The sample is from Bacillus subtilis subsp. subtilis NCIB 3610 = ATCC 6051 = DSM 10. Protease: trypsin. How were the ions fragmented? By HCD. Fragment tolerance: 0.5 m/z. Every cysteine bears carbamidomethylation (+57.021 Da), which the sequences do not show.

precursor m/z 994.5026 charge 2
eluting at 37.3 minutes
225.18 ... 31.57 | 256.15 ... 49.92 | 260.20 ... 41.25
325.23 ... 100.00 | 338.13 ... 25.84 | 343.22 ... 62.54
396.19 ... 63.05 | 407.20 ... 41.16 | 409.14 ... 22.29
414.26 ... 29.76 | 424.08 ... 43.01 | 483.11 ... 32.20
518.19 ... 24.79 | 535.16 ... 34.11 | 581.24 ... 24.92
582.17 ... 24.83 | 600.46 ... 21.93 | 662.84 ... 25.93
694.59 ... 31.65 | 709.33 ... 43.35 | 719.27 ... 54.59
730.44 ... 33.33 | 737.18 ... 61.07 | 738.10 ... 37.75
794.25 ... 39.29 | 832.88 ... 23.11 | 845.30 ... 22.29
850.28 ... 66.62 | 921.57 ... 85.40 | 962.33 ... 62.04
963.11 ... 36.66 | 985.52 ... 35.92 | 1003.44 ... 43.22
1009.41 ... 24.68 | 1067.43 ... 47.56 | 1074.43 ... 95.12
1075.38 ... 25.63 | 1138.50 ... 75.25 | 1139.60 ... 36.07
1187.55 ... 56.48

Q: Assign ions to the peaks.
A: [(325.23, "b4-H2O"), (921.57, "b10"), (1138.50, "y10"), (850.28, "b9"), (343.22, "b4"), (737.18, "b8"), (719.27, "b8-H2O"), (256.15, "b3"), (1067.43, "y9"), (260.20, "y2"), (407.20, "y3"), (794.25, "y6"), (738.10, "b8 13C"), (1139.60, "y10 13C"), (985.52, "p-H2O²⁺"), (535.16, "y4"), (414.26, "a5"), (518.19, "y4-NH3"), (600.46, "b7")]

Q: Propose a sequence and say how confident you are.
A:
1. GVVSVASHIAGTDMQQM[+15.9949]IK: 0.98

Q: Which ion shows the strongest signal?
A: Assignment for m/z 325.23: b4-H2O, i.e. the first 4 residues (GVVS), charge 1+ after loss of water.

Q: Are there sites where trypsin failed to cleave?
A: Missed cleavages: none.

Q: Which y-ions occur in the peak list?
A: y2, y3, y4, y6, y9 and y10.